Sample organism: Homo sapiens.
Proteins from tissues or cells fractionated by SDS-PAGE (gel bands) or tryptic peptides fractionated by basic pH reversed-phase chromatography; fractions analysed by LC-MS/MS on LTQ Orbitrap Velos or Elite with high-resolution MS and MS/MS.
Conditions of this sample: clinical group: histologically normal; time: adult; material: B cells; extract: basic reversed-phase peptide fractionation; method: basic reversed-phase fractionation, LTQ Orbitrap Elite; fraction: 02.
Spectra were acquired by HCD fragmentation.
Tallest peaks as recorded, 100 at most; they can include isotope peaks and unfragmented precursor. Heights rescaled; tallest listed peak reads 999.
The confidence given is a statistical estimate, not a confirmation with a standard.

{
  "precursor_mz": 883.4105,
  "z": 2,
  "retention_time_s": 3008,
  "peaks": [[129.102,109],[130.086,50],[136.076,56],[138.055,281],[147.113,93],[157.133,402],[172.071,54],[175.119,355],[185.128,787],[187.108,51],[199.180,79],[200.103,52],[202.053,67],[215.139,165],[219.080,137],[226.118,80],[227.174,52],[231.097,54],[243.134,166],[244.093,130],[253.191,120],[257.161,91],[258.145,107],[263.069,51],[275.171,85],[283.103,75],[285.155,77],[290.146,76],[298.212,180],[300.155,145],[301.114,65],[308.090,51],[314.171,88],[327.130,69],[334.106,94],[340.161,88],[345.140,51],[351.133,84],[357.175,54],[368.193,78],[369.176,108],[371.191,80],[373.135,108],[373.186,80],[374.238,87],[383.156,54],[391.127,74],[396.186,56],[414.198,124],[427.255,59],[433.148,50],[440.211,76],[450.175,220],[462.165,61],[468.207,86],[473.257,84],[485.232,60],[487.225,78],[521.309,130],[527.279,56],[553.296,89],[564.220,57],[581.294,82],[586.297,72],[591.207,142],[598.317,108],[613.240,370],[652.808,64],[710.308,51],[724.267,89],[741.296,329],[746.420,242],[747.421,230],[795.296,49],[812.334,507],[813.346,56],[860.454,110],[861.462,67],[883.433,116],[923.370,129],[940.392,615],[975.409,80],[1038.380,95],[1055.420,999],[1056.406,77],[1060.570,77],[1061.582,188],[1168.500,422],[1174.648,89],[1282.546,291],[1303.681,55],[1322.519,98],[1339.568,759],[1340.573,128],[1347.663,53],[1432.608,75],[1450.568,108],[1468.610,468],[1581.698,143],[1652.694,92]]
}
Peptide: IALEGNIDQAQYC(+57.02)DR (prob. 99%)
PTMs: carbamidomethylation on C13 | Precursor mass error: -2.1 ppm | Bonds covered: 13 of 14 | From protein: Ubiquitin carboxyl-terminal hydrolase 24 (USP24, Q9UPU5) | Precursor neutral mass: 1764.806 Da
What each peak is: 136.076 [Imm-Y], 157.133 [a2], 172.071 [internal-GN], 175.119 [y1], 185.128 [b2], 200.103 [internal-QA], 215.139 [internal-LE-CO], 243.134 [internal-LE], 244.093 [internal-DQ], 283.103 [internal-EGN-H2O], 285.155 [internal-GNI], 290.146 [y2], 298.212 [b3], 300.155 [internal-LEG], 301.114 [internal-EGN], 314.171 [internal-ALE], 357.175 [internal-IDQ], 371.191 [internal-ALEG], 414.198 [internal-LEGN], 427.255 [b4], 433.148 [y3-NH3], 450.175 [y3], 581.294 [b6-NH3], 598.317 [b6], 613.240 [y4], 724.267 [y5-NH3], 741.296 [y5], 812.334 [y6], 923.370 [y7-NH3], 940.392 [y7], 1055.420 [y8], 1168.500 [y9], 1282.546 [y10], 1339.568 [y11], 1340.573 [y11 isotope], 1468.610 [y12], 1581.698 [y13]